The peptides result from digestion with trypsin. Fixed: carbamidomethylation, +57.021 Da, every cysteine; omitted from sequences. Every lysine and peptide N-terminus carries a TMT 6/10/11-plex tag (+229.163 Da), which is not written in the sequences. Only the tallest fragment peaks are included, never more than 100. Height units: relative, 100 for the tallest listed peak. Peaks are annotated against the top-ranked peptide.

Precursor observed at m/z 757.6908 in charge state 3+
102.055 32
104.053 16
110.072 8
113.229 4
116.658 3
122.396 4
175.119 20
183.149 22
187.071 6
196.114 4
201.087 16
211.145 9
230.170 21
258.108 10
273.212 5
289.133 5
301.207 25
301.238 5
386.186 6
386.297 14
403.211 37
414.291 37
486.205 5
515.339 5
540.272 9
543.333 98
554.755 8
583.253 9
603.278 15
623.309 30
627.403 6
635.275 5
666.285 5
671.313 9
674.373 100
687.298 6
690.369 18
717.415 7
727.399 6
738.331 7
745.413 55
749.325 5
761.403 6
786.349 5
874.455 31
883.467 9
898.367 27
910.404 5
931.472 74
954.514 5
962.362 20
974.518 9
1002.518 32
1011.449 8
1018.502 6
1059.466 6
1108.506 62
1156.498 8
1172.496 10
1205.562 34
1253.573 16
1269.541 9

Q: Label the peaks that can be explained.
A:
mz,ion
175.119,y1 +R
403.211,y3 +PM
540.272,y4 +H
687.298,y5 +M(ox)
962.362,y7 +CD
1172.496,y9 +PL
1269.541,y10 +P
635.275,y10^2
301.207,b1 +A
414.291,b2 +I
543.333,b3 +E
674.373,b4 +M
745.413,b5 +A
874.455,b6 +E
931.472,b7 +G
1002.518,b8 +A
289.133,y2-NH3
386.186,y3-NH3
623.309,y5-CH4SO
738.331,y6-CH4SO
898.367,y7-CH4SO
1011.449,y8-CH4SO
1108.506,y9-CH4SO
603.278,y10-CH4SO^2
727.399,b5-H2O
273.212,a1
386.297,a2
515.339,a3
717.415,a5
974.518,a8
183.149,internal PL-CO
187.071,internal EG
201.087,internal AE
211.145,internal PL
258.108,internal AEG
486.205,internal PLCD
583.253,internal PPLCD
102.055,immonium E
104.053,immonium M
110.072,immonium H
230.170,tag ion

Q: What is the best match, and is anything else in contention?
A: AIEMAEGAPPLCDM(ox)HPMR, strong

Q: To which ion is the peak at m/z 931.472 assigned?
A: m/z 931.472 is due to b7, that is, the first 7 residues (AIEMAEG), charge 1+.

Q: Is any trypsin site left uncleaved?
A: No site was missed.

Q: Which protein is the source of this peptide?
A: TRAF2 and NCK-interacting protein kinase (TNIK, Q9UKE5), residues 223 to 240; number of other genes with the same peptide: 2.